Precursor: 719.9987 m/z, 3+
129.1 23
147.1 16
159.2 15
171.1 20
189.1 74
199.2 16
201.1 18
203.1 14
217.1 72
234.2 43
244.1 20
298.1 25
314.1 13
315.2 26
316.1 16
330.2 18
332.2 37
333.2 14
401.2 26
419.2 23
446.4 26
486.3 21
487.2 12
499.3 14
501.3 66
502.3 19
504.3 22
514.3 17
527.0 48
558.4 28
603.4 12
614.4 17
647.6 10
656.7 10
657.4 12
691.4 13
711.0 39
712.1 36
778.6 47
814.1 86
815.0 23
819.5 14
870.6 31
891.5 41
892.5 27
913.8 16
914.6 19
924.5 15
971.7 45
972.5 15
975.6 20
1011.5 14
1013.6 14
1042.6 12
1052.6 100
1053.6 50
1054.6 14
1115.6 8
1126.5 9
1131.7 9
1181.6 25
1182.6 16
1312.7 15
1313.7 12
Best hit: SEDSLADQMEPTCHLPAVSK (firm, 99%)
Calculated monoisotopic mass: 2156.9718 Da
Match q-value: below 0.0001
Protein: Signal-induced proliferation-associated 1-like protein 1 (Sipa1l1, Q8C0T5)
Protein's organism: Mus musculus
Peak labels: y10 1052.6, y15²⁺ 814.1, a2 189.1, b2 217.1, y5 501.3, y10+i 1053.6, y10²⁺ 527.0, y14²⁺ 778.6, y18²⁺ 971.7, y2 234.2, b3 332.2, y16²⁺ 870.6, b4-H2O 401.2, y3-H2O 315.2, y11 1181.6, y1-H2O 129.1, b4 419.2, y5+i 502.3, b5-H2O 514.3, y6 614.4, y11+i 1182.6, b2-H2O 199.2, y1 147.1, b17²⁺ or y17²⁺ 913.8, y12 1312.7, y3 333.2, b3-H2O 314.1, y12+i 1313.7, y12²⁺ 656.7

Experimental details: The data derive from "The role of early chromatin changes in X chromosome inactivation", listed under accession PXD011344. Species: Mus musculus. Nuclear extracts, anti-FLAG M2 magnetic bead IP, on-bead trypsin/LysC digestion, C18 StageTip desalting; nano-LC on 50 cm C18 column, 100 min gradient, Orbitrap Fusion with HCD fragmentation and ion trap MS2; label-free quantification. Experimental condition: strain: TX1072 female embryonic stem cell line or derived clone; material: embryonic stem cell nuclear extract; extract: anti-FLAG immunoprecipitation, on-bead digest. Protease: trypsin. The instrument was Orbitrap Fusion, and the fragmentation method was HCD. Fragment tolerance: 0.5 m/z.